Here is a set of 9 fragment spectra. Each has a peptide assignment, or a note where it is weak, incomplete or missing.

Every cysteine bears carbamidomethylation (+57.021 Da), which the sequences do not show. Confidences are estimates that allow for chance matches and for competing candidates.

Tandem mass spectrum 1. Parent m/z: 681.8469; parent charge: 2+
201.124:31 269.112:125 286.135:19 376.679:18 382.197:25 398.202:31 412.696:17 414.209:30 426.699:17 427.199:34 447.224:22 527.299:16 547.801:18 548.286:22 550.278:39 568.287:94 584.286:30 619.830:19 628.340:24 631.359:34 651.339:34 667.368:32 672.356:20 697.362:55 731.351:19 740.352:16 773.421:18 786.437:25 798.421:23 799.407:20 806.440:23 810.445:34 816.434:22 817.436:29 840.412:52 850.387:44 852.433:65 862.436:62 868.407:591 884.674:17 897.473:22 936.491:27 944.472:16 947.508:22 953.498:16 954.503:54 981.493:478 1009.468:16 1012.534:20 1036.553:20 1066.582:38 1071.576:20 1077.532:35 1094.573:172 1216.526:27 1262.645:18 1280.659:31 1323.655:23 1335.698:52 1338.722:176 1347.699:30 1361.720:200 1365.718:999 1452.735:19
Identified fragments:
269.112 → y2+ +YS
382.197 → y3+ +I
862.436 → y7+
731.351 → b8+
868.407 → b9+ +H
981.493 → b10+ +L
1094.573 → b11+ +I
547.801 → b11++
850.387 → b9-H2O+
840.412 → a9+
953.498 → a10+
1066.582 → a11+
Proposed sequence: GLTGATETHLIYS [0.90]
Precursor mass error: -2.5 ppm | Backbone bonds with an ion: 5 of 12 | Protein's organism: Mus musculus

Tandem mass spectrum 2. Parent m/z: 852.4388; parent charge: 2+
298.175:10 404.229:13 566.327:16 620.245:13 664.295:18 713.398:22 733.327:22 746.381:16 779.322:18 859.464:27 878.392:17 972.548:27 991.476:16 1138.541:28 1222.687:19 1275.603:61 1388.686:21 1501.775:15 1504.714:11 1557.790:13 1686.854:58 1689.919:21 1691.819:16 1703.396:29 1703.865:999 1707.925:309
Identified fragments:
664.295 → y5+
779.322 → y6+ +D
878.392 → y7+ +V
991.476 → y8+ +L
1138.541 → y9+ +F
1275.603 → y10+ +H
1388.686 → y11+ +L
1501.775 → y12+ +L
566.327 → b5+
713.398 → b6+ +F
298.175 → b3-H2O+
1703.865 → parent+
Proposed sequence: TTLLHFLVDVCEEK [0.90]
Precursor mass error: +1.8 ppm | Backbone bonds with an ion: 8 of 13 | Protein's organism: Mus musculus

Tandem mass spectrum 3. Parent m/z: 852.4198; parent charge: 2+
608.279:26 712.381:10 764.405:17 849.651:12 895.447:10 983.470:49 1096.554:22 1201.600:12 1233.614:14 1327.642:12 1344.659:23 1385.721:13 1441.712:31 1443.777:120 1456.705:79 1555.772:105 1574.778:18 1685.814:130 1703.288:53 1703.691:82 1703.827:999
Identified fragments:
983.470 → y7+
1096.554 → y8+ +I
1233.614 → y9+ +H
1574.778 → y13+
608.279 → b6+
1703.827 → parent+
Proposed sequence: EGGVQHISWSYVWR [0.90]
Precursor mass error: +2.0 ppm | Backbone bonds with an ion: 4 of 13 | Protein's organism: Mus musculus

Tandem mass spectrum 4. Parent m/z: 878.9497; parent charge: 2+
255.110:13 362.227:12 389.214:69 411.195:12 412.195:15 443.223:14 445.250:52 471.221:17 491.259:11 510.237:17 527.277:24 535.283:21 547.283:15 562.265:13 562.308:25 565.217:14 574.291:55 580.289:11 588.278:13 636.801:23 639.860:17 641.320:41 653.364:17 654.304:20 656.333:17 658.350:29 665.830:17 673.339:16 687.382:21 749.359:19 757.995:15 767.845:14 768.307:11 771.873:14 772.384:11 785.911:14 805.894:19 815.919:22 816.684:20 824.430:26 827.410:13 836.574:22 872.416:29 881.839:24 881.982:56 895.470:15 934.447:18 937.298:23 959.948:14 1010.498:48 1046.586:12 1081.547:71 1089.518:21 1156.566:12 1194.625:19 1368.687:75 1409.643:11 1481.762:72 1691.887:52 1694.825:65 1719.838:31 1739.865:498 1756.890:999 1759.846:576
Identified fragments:
445.250 → y4+
574.291 → y5+ +E
687.382 → y6+ +I
824.430 → y7+ +H
895.470 → y8+ +A
1010.498 → y9+ +D
1081.547 → y10+ +A
1194.625 → y11+ +L
641.320 → y12++ +S
1368.687 → y13+ +S
1481.762 → y14+ +I
389.214 → b3+ +QFI
658.350 → b6-H2O+
1756.890 → parent+
Proposed sequence: QFISSLADAHIEVGNR [0.99]
Precursor mass error: -3.2 ppm | Backbone bonds with an ion: 11 of 15 | Protein's organism: Mus musculus

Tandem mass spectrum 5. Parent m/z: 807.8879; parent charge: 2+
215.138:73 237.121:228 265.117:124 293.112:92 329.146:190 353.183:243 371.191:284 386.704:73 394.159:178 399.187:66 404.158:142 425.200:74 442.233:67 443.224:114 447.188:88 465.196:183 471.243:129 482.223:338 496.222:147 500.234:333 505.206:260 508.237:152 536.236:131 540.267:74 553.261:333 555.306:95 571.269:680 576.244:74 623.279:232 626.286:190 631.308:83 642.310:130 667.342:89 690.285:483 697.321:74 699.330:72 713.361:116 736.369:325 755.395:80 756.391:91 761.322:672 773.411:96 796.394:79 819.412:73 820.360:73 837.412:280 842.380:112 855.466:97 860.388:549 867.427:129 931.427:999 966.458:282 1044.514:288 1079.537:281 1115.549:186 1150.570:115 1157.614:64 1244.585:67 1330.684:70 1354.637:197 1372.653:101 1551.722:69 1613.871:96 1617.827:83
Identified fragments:
404.158 → y3+ +TM[Oxidation]H
505.206 → y4+ +T
576.244 → y5+ +A
690.285 → y6+ +N
761.322 → y7+ +A
860.388 → y8+ +V
931.427 → y9+ +A
1044.514 → y10+ +I
1115.549 → y11+ +A
1244.585 → y12+ +E
1372.653 → y13+ +Q
371.191 → b3+ +EIQ
500.234 → b4+ +E
571.269 → b5+ +A
755.395 → b7+ +IA
626.286 → y6-CH4SO+
697.321 → y7-CH4SO+
796.394 → y8-CH4SO+
842.380 → y8-H2O+
867.427 → y9-CH4SO+
1354.637 → y13-H2O+
353.183 → b3-H2O+
482.223 → b4-H2O+
553.261 → b5-H2O+
215.138 → a2+
329.146 → internal-QEA
Proposed sequence: EIQEAIAVANATTM[Oxidation]H [0.99]
Precursor mass error: -6.6 ppm | Backbone bonds with an ion: 11 of 14 | Protein's organism: Mus musculus

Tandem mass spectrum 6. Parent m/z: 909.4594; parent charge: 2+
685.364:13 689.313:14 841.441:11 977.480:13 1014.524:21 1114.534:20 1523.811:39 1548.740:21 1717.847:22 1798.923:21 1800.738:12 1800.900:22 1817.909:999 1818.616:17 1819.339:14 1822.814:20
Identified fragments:
977.480 → y9+
1114.534 → y10+ +H
1548.740 → y13+ +FTW
841.441 → b7+
1817.909 → parent+
Proposed sequence: VAVFTWHGCSLQLSGR [0.60]

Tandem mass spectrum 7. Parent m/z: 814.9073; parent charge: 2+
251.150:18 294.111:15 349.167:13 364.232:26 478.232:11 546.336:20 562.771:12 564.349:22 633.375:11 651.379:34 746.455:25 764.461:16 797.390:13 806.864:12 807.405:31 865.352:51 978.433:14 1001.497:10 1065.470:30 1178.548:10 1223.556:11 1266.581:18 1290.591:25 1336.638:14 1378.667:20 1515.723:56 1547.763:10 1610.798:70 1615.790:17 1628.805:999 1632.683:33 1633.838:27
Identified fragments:
349.167 → y3+ +SDK
865.352 → y9+
978.433 → y10+ +L
1065.470 → y11+ +S
1178.548 → y12+ +L
1378.667 → y14+ +LS
1515.723 → y15+ +H
251.150 → b2+ +LH
364.232 → b3+ +L
564.349 → b5+ +SL
651.379 → b6+ +S
764.461 → b7+ +L
546.336 → b5-H2O+
633.375 → b6-H2O+
746.455 → b7-H2O+
1628.805 → parent+
Proposed sequence: LHLSLSLGSGGEESDK [0.99]
Precursor mass error: -3.2 ppm | Backbone bonds with an ion: 8 of 15 | Protein's organism: Mus musculus

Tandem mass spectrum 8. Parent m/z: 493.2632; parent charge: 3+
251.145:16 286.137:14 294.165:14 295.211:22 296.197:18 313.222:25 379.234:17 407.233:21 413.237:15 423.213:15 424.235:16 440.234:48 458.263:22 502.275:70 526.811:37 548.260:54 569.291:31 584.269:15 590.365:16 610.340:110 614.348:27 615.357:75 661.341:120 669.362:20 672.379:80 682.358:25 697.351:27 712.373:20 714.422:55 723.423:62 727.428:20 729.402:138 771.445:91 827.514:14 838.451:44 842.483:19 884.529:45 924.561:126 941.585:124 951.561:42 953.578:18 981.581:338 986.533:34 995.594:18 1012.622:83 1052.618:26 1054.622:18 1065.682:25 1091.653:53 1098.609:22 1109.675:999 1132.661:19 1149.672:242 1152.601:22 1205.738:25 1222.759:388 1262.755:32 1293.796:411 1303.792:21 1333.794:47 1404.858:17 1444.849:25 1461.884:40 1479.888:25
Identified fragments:
407.233 → y3+ +M[Oxidation]LK
682.358 → y5+ +FQ
661.341 → y10++
294.165 → b2+ +RH
569.291 → b4+ +FQ
697.351 → b5+ +Q
413.237 → a3+
Proposed sequence: RHFQQVFQM[Oxidation]LK [0.90]
Precursor mass error: +1.2 ppm | Backbone bonds with an ion: 6 of 10 | Protein's organism: Mus musculus

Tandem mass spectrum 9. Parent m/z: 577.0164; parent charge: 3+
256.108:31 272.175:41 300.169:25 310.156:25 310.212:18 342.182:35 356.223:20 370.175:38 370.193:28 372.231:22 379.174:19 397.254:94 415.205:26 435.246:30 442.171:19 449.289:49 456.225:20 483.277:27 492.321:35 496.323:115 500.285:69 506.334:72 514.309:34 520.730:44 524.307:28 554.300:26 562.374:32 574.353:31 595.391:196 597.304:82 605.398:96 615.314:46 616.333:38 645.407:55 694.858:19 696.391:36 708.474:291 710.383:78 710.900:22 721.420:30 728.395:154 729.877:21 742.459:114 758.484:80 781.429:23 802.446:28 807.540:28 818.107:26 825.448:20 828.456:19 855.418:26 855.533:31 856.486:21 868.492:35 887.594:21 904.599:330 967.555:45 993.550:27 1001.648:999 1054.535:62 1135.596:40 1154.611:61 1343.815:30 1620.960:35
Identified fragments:
397.254 → y3+ +HLK
496.323 → y4+ +V
595.391 → y5+ +V
708.474 → y6+ +L
807.540 → y7+ +V
904.599 → y8+ +P
1001.648 → y9+ +P
615.314 → b5+
728.395 → b6+ +L
825.448 → b7+ +P
742.459 → y13-NH3++
597.304 → b5-H2O+
710.383 → b6-H2O+
272.175 → internal-LW-CO
300.169 → internal-LW
310.212 → internal-PVL
449.289 → internal-LVVH
500.285 → internal-LWSL
506.334 → internal-PPVLV
605.398 → internal-PPVLVV
645.407 → internal-PVLVVH
Proposed sequence: LDLWSLPPVLVVHLK [0.99]
Precursor mass error: -3.7 ppm | Backbone bonds with an ion: 8 of 14 | Protein's organism: Mus musculus

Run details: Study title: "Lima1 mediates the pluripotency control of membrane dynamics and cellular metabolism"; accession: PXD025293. The sample was obtained from Mus musculus. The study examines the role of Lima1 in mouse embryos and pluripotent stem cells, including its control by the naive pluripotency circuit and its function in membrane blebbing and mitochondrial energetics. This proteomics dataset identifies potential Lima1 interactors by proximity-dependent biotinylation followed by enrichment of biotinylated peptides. Protein digestion was performed with trypsin. Instrument = timsTOF Pro. These are deconvoluted peaks, so an ion of higher charge, the precursor included, can appear at its 1+ m/z.